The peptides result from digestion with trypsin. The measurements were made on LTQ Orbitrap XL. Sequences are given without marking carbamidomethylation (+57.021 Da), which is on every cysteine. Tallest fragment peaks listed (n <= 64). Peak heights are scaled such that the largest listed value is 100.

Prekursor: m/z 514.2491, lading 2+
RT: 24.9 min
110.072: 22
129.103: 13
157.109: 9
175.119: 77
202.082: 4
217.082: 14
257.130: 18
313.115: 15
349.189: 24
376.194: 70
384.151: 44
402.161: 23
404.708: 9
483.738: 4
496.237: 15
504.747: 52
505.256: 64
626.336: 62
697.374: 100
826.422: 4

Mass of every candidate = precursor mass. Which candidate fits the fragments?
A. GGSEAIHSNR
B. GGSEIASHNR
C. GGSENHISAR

GGSEAIHSNR, choice A.

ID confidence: 0.99
Explained peaks: 110.07 imm(H) | 157.11 y1-H2O | 175.12 y1 | 202.08 b3 | 217.08 internal-SE | 313.12 b4-H2O | 349.19 y6^2+ | 376.19 y3 | 384.15 b5-H2O | 402.16 b5 | 404.71 y7-H2O^2+ | 626.34 y5 | 697.37 y6 | 826.42 y7